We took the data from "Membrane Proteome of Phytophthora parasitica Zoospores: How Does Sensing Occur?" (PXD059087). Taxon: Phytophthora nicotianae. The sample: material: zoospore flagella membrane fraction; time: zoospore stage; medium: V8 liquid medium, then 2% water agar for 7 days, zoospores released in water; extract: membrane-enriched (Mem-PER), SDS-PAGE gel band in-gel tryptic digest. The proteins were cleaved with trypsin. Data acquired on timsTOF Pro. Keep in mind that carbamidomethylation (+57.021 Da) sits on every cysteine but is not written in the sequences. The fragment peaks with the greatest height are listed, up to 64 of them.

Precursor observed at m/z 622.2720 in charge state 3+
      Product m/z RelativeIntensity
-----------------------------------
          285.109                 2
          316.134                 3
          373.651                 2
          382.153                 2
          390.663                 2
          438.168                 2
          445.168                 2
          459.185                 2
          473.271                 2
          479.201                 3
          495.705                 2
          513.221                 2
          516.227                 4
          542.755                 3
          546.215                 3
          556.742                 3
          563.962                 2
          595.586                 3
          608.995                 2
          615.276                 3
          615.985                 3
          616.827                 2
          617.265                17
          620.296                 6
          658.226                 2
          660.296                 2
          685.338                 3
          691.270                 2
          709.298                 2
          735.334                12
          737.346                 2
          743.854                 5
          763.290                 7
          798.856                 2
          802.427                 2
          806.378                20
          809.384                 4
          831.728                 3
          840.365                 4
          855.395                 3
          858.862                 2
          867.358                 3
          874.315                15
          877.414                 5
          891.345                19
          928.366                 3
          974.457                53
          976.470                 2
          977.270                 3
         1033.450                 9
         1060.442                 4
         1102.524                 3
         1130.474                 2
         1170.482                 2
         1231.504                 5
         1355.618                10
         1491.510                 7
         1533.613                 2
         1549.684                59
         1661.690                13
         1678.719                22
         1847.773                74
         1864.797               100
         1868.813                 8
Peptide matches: {"WEYM[Oxidation]HQPAAGSWEEK": 0.99}
Molecular formula: C84H113N21O26S
Error: +3.0 ppm
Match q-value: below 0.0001
Neutral mass: 1863.794 Da
Marked peaks: 316.134 -> b2, 382.153 -> b5++, 479.201 -> b3, 542.755 -> y10-H2O++, 556.742 -> b9-H2O++, 620.296 -> y11++, 660.296 -> y5-H2O, 735.334 -> y6, 763.290 -> b5, 806.378 -> y7, 874.315 -> b6-NH3, 877.414 -> y8, 891.345 -> b6, 974.457 -> y9, 1102.524 -> y10, 1130.474 -> b9, 1170.482 -> b10-NH3, 1549.684 -> y13, 1661.690 -> y14-NH3, 1678.719 -> y14, 1864.797 -> parent